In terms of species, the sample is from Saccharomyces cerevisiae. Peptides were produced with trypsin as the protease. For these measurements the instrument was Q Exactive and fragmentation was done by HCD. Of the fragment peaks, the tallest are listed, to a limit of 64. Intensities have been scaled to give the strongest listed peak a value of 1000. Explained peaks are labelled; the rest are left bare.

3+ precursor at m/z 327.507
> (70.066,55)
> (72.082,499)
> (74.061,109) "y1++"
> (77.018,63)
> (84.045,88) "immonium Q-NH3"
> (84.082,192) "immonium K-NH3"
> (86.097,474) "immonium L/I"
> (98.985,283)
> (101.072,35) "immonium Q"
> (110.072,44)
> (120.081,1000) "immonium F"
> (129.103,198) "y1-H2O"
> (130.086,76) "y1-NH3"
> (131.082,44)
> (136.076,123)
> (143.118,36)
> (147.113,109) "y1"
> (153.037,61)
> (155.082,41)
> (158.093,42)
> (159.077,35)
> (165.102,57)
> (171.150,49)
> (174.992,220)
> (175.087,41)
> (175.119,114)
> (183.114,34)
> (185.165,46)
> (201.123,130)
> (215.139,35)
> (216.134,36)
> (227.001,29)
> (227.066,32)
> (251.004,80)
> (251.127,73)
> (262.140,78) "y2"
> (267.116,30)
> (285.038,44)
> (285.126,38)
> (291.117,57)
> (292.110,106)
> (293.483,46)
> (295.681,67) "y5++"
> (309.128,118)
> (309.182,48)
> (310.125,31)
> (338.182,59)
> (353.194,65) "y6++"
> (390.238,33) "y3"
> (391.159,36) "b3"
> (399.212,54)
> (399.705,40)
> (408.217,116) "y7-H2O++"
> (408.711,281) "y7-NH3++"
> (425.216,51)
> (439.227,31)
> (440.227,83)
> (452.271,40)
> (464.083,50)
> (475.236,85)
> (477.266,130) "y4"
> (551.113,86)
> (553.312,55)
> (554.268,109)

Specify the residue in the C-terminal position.
The residue is lysine (K).

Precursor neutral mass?
Neutral mass: 979.499 Da; formula: (m/z − 1.00728) × 3.

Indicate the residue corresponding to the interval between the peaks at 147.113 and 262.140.
The gap amounts to 115.027; the matching residue is aspartate (D) at residue mass 115.027.

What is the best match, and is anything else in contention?
FQDLSKDK [very high, 99%]

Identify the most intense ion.
m/z 120.081 = immonium F; the immonium ion of phenylalanine.

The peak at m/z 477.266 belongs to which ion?
The signal at m/z 477.266 is annotated y4: the last 4 residues (SKDK), charge 1+.